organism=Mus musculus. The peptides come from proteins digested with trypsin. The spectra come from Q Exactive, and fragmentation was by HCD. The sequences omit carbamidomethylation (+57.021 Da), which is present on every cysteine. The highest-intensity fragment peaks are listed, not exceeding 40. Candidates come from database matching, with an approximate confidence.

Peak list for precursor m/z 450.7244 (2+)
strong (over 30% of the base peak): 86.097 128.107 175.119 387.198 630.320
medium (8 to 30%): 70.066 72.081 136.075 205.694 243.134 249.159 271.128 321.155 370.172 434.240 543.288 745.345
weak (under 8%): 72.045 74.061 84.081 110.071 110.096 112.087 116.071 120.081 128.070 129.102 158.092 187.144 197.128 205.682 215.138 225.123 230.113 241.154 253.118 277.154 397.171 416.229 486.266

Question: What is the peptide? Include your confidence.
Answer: (+42.01)-LDSGVPDR
Confidence: highly likely

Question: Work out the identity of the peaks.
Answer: 70.066 -> imm P, 72.081 -> imm V, 86.097 -> imm L/I, 112.087 -> imm R-NH3, 128.107 -> a1, 158.092 -> y1-NH3, 175.119 -> y1, 197.128 -> int(VP), 243.134 -> a2, 253.118 -> b2-H2O, 271.128 -> b2, 370.172 -> y3-NH3, 387.198 -> y3, 397.171 -> b4-H2O, 486.266 -> y4, 543.288 -> y5, 630.320 -> y6, 745.345 -> y7

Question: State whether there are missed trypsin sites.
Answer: No.

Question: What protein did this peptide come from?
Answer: Ig-like domain-containing protein (I6L998), residues 79 to 86 (other genes whose proteins hold it: 4).

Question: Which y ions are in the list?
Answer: y1, y3, y4, y5, y6 and y7.

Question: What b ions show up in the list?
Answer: b2.